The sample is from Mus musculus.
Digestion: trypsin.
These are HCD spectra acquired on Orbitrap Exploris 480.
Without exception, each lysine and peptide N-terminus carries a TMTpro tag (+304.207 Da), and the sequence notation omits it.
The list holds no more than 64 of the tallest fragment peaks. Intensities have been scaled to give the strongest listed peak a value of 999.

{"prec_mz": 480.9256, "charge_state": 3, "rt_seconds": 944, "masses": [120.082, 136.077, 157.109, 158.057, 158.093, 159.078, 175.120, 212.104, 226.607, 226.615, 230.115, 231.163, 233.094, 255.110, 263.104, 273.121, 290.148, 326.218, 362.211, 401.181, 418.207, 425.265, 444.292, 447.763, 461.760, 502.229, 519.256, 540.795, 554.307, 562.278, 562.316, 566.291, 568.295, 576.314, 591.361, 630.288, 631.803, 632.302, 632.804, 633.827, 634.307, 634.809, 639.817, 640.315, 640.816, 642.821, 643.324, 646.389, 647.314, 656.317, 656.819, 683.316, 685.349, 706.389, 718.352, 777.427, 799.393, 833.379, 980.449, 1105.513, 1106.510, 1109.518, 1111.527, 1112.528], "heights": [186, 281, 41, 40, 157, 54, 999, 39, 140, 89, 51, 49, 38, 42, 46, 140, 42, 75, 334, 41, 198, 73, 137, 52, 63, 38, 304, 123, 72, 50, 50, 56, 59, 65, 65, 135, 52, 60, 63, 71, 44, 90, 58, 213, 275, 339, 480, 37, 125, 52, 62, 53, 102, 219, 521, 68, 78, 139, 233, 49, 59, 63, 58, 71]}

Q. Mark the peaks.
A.
120.082 imm(F)
157.109 y1-H2O
158.093 y1-NH3
159.078 internal TG
175.120 y1
212.104 internal QT-H2O
230.115 internal QT
231.163 b1++
263.104 internal FD
273.121 y2-NH3
290.148 y2
362.211 b3++
401.181 y4-NH3
418.207 y4
461.760 b5++
502.229 y5-NH3
519.256 y5
540.795 b7++
576.314 b8++
591.361 b2-NH3
630.288 y6-NH3
633.827 b9++
647.314 y6
706.389 b3-NH3
718.352 y7
777.427 b4-NH3
833.379 y8
980.449 y9

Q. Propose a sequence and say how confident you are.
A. RFDAQTGADR [0.99]

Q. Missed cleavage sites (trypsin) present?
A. Missed sites: 1, after R1.